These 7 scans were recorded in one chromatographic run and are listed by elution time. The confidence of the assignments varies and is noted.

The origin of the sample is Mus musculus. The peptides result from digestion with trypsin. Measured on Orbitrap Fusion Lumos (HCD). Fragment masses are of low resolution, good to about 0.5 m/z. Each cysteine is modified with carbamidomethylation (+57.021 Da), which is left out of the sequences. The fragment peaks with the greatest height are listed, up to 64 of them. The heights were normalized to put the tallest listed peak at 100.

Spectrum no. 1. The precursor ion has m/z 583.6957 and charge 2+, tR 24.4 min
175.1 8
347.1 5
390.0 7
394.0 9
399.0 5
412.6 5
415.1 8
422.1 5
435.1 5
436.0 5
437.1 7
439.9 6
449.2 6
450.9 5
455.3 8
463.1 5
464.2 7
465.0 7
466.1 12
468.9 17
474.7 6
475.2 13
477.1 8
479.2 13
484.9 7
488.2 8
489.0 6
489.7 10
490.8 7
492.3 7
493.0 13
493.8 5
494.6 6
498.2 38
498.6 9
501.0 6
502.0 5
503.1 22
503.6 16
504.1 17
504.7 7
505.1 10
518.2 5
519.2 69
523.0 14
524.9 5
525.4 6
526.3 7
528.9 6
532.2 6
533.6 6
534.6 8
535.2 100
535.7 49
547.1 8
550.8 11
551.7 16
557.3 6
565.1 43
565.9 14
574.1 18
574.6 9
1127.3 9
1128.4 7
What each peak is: nothing assigned
Peptide: unassigned

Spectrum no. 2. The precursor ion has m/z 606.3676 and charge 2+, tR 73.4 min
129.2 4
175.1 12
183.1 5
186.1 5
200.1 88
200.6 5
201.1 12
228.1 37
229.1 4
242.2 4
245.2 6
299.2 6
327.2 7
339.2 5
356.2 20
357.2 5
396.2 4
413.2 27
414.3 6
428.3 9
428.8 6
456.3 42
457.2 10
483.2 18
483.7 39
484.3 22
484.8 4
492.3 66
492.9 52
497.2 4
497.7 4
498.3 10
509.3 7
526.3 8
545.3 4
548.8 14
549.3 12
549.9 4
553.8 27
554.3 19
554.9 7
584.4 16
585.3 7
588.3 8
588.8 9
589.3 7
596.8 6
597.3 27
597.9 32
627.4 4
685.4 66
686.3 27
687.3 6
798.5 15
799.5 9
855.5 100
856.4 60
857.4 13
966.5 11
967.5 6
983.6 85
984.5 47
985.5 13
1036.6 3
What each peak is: nothing assigned
Peptide: unidentified

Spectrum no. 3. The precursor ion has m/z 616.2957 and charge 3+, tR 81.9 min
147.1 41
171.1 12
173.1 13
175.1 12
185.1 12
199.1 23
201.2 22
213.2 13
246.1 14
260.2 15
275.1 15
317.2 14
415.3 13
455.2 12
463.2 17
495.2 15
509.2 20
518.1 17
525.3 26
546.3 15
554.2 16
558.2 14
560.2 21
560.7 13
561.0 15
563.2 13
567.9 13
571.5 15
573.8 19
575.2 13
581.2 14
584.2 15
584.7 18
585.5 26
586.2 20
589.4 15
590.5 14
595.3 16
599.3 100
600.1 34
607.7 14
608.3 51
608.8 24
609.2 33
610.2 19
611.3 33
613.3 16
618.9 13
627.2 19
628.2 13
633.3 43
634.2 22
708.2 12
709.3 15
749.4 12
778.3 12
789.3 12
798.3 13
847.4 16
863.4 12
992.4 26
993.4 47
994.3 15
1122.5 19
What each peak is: nothing assigned
Peptide: unknown

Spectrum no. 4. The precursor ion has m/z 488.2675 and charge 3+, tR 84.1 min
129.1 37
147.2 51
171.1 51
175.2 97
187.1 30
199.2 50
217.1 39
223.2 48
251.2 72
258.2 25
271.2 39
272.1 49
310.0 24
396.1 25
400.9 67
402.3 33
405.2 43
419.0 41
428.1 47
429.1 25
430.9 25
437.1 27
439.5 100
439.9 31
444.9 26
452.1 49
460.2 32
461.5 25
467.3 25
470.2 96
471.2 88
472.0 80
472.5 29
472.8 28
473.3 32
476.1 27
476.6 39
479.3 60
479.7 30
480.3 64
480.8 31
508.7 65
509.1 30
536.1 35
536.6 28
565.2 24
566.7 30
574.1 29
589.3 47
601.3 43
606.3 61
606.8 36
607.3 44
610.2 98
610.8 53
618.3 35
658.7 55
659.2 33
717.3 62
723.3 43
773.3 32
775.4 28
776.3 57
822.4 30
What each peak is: nothing assigned
Peptide: unknown

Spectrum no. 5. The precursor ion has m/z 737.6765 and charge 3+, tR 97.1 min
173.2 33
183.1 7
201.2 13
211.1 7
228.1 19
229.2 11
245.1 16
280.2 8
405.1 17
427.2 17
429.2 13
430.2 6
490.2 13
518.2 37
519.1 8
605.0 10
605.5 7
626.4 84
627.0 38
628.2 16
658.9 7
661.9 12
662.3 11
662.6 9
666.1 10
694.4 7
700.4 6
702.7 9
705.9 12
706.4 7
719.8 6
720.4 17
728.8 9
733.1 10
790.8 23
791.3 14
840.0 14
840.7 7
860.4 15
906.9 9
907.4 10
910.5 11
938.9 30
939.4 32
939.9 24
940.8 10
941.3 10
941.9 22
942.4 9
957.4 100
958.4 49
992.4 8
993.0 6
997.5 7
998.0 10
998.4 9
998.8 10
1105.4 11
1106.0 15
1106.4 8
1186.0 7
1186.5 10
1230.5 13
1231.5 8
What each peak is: nothing assigned
Peptide: unassigned

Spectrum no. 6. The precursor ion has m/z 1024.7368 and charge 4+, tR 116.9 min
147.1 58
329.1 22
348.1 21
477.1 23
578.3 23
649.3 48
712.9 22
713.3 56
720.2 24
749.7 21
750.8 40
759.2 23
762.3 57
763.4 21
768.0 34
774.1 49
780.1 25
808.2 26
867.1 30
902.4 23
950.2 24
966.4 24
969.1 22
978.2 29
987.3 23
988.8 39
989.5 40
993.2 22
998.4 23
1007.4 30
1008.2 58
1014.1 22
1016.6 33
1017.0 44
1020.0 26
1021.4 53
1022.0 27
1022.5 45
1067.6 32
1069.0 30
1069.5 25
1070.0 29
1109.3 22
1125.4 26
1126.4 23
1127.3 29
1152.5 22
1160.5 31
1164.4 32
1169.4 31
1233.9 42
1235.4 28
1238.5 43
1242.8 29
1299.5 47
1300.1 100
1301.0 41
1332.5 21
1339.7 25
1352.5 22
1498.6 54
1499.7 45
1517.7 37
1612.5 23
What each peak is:
- 147.1: y1 +K
- 477.1: y5
- 578.3: y6 +T
- 649.3: y7 +A
- 762.3: y8 +L
- 1022.5: y10 +FI
- 1238.5: y12 +SE
- 1498.6: y14 +PY
- 749.7: y14 2+
- 988.8: b19 2+
- 1069.0: b20 2+ +C
- 713.3: b20 3+
- 1125.4: b21 2+ +L
- 750.8: b21 3+
- 1169.4: b22 2+ +S
- 1242.8: b23 2+ +F
- 1300.1: b24 2+ +N
- 763.4: y8 isotope
- 1499.7: y14 isotope
Peptide: SNNTSKPSHSVDAHTAEVNCLSFNPYSEFILATGSADK - 90%
Matched intensity: 37%; Stretches of unproven order: S1-N19, P25-Y26, S27-E28, F29-I30, G34-D37

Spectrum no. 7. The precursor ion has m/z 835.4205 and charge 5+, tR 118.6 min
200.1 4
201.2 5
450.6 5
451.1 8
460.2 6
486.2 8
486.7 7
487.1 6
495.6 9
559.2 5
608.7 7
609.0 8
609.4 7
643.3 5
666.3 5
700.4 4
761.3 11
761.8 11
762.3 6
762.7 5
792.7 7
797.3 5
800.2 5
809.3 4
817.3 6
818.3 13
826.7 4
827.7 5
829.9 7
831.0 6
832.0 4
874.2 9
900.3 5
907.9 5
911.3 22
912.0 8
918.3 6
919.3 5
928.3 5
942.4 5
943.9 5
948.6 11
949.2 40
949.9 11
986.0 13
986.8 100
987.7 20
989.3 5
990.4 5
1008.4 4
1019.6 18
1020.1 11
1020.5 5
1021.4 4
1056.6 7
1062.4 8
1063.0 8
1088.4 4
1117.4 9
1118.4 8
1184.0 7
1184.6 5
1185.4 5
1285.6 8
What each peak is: nothing assigned
Peptide: unassigned